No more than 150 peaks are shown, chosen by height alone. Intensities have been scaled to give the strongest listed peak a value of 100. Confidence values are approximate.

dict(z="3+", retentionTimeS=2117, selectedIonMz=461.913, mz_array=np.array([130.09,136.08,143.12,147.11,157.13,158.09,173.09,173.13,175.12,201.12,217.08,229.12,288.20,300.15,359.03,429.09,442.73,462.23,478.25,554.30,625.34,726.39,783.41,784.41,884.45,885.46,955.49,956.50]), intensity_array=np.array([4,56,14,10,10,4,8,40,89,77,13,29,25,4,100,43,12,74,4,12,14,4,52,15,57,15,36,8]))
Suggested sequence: VTDLATGTAHEIR
P(correct): 99%
Close rivals: none
Elemental formula: C58H98N18O21
Monoisotopic mass: 1382.7154 Da
Backbone bonds with an ion: 9 of 12
Measured neutral mass: 1382.717 Da
Residues the ladder does not order: V1-T2, D3-L4, H10-E11
Labelled peaks:
m/z 158.09: y1-NH3
m/z 173.09: AT internal
m/z 173.13: a2
m/z 175.12: y1
m/z 201.12: b2
m/z 217.08: TD internal
m/z 229.12: DL internal
m/z 288.20: y2
m/z 300.15: DLA internal
m/z 442.73: y8 2+
m/z 478.25: y9 2+
m/z 554.30: y4
m/z 625.34: y5
m/z 726.39: y6
m/z 783.41: y7
m/z 784.41: y7 iso1
m/z 884.45: y8
m/z 885.46: y8 iso1
m/z 955.49: y9
m/z 956.50: y9 iso1

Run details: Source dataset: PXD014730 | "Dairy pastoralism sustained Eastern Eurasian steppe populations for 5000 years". The sample: organism: Homo sapiens (ancient); material: dental calculus; extract: demineralized, SP3 protein extraction. Digestion: trypsin. Instrument for these spectra: Q Exactive.